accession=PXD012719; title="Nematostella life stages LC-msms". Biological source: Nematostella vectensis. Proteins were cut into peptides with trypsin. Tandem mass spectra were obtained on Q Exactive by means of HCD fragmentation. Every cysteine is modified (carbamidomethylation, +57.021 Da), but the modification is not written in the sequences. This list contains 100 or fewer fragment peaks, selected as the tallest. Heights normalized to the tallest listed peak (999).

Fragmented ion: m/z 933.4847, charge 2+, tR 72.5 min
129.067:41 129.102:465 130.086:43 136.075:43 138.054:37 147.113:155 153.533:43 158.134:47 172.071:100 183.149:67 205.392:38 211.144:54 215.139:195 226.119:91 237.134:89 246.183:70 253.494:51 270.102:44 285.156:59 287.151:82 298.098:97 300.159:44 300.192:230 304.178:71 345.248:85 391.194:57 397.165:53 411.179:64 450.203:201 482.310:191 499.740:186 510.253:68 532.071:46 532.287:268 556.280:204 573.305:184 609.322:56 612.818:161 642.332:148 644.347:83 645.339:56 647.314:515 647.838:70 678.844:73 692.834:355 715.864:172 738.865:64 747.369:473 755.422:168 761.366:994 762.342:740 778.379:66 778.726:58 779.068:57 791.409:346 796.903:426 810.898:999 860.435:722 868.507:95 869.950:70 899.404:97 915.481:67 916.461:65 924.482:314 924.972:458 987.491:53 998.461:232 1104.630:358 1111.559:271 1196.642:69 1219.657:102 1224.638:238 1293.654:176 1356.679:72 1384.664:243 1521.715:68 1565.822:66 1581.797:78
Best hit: FRLDDDHVILCHVVK, probability 99%
Elemental formula: C83H132N24O23S
Theoretical neutral mass: 1864.9618 Da
Mass error: -3.7 ppm
Cleavages seen: 12 of 14
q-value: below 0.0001
Protein: UspA domain-containing protein (NEMVEDRAFT_v1g237410, A7SPH1)
Organism: Nematostella vectensis
Peak identities: b13++ = 810.898, b12++ = 761.366, b6 = 762.342, b14++ = 860.435, b5 = 647.314, y1-H2O = 129.102, parent-NH3++ = 924.972, y9 = 1104.630, b11++ = 692.834, parent-H2O++ = 924.482, b9 = 1111.559, b4 = 532.287, b11 = 1384.664, b10 = 1224.638, b8 = 998.461, b9++ = 556.280, b7++ = 450.203, y4 = 482.310, b8++ = 499.740, y6 = 755.422, b10++ = 612.818, y1 = 147.113, y5 = 642.332, y10 = 1219.657, b7 = 899.404, int(CH) = 298.098, y7 = 868.507, int(HV) = 237.134, y3 = 345.248, b2-NH3 = 287.151, a11 = 1356.679, b2 = 304.178, y2 = 246.183, a10 = 1196.642, b12 = 1521.715, int(LCH) = 411.179, int(CHV) = 397.165, int(CH-CO) = 270.102, y1-NH3 = 130.086